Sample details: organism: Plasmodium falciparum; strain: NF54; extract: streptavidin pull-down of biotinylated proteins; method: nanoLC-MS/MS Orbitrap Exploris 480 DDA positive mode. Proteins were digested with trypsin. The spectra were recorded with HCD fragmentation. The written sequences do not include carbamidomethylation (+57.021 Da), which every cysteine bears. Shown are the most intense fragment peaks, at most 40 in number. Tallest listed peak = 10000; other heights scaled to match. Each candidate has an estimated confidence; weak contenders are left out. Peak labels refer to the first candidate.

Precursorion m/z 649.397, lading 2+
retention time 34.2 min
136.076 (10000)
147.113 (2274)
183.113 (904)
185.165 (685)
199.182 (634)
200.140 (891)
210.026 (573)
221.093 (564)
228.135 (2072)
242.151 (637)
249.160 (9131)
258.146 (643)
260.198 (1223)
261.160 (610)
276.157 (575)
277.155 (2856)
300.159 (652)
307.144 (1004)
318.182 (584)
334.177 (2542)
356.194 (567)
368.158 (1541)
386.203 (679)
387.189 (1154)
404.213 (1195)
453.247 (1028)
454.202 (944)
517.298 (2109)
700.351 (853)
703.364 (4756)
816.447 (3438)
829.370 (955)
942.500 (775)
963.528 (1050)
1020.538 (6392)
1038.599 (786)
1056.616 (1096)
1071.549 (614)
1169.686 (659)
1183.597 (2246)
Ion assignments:
147.113	y1 +K
260.198	y2 +L
1056.616	y9
1169.686	y10 +L
1038.599	b9
Leading candidate: KLNLNLLNDLK
Probability correct: 0.90
PTMs: none
Elemental formula: C58H104N16O17
Intensity explained: 8%
Backbone bonds with an ion: 4 of 10
Order taken from the database: N3-D9
Probably co-isolated: IYGFLGELQEK, charge 2, m/z 648.85; its peaks: y2 276.157, b2 277.155, b3 334.177, y3 404.213, y4 517.298, y6 703.364, y7 816.447, y9 1020.538, y10 1183.597